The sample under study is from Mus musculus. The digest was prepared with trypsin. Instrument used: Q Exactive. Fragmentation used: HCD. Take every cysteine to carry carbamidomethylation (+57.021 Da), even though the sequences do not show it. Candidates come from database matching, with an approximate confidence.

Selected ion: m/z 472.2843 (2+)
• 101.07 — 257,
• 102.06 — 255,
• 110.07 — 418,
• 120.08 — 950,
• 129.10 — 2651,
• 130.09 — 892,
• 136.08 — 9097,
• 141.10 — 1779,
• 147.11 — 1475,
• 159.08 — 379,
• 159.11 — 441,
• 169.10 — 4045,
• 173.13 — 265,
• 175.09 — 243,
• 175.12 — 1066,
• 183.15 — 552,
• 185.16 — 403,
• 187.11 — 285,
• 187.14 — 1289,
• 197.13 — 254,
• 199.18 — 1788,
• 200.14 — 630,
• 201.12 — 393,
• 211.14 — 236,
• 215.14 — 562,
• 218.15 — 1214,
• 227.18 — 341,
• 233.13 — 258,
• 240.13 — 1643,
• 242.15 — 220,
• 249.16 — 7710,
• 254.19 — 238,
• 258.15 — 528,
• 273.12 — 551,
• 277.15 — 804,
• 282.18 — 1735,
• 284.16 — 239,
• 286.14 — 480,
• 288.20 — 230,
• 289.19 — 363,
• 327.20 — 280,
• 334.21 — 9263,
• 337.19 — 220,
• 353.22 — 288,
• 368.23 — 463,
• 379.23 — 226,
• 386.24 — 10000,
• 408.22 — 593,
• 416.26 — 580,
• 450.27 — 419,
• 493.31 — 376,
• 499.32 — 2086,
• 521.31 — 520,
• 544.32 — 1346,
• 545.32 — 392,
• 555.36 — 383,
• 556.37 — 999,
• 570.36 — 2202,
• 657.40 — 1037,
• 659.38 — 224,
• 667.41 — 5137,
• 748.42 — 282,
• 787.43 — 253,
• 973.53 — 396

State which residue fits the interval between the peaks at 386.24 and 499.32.
Here the gap is 113.08, a match for leucine or isoleucine (L/I) with its residue mass of 113.08.

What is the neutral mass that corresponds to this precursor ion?
Applying (m/z − 1.00728) × 2 yields 942.554 Da.

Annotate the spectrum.
y1 +K at 147.11, y2 +A at 218.15, y3 +A at 289.19, y4 +P at 386.24, y5 +I at 499.32, y6 +A at 570.36, y7 +P at 667.41, y7^2 at 334.21, b2 +LY at 277.15, y1-H2O at 129.10, y1-NH3 at 130.09, y2-H2O at 200.14, y2-NH3 at 201.12, y4-H2O at 368.23, a2 at 249.16, int. PA-CO at 141.10, int. PA at 169.10, int. IP-CO at 183.15, int. IP at 211.14, int. PAA at 240.13, int. PAI at 282.18, int. AIPA at 353.22, int. PAIP at 379.23, int. PAIPA at 450.27, Y immonium at 136.08

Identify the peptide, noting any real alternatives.
LYPAIPAAK
Estimated probability: 99%
Other candidates: -
Looks chimeric with: GDIIQLQR/2 at m/z 471.77, with y1 at 175.12, b3 at 286.14, y3 at 416.26, y4 at 544.32, y5 at 657.40